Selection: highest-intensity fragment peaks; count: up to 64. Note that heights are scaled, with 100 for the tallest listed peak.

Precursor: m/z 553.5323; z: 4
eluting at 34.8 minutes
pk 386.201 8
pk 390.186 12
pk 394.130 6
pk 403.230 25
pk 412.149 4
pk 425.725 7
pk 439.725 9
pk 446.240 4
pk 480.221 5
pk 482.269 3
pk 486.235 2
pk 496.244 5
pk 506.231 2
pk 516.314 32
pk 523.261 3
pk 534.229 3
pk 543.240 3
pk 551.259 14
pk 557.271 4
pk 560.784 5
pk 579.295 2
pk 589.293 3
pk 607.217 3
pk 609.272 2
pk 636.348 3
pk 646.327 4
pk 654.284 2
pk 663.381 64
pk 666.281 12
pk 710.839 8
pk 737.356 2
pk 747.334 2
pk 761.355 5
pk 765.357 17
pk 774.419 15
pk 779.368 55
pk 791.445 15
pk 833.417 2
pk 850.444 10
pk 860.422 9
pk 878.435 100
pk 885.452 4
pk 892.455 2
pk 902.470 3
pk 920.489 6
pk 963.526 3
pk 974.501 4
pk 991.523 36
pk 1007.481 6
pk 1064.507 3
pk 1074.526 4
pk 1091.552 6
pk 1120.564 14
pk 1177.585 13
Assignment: LGEHNIDVLEGNEQFINAAK
Chance of being right: 99%
Other candidates: none close
Modified residues: none
Error: +1.5 ppm
From protein: Trypsin (P00761)
Position in protein: 58-77
Measured neutral mass: 2210.100 Da
Order not shown by the fragments: L1-N5, I6-D7, N17-K20
Assignments: y4 403.230; y5 516.314; y6 663.381; y7 791.445; y8 920.489; y10 1091.552; b5 551.259; b7 779.368; b7²⁺ 390.186; b8 878.435; b8²⁺ 439.725; b9 991.523; b10 1120.564; b10²⁺ 560.784; b11 1177.585; b11²⁺ 589.293; b12²⁺ 646.327; b13²⁺ 710.839; y4-NH3 386.201; y7-NH3 774.419; y8-H2O 902.470; y10-NH3 1074.526; b5-NH3 534.229; b7-H2O 761.355; b8-H2O 860.422; b9-NH3 974.501; a5 523.261; a8 850.444; a9 963.526; internal FINA 446.240; internal HNID 480.221

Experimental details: The sample comes from Arabidopsis thaliana. Conditions of this sample: strain: Col-0; time: 2.5 weeks growth; medium: soil, 16 hour photoperiod. Enzyme used for proteolysis: trypsin. Acquired on Q Exactive.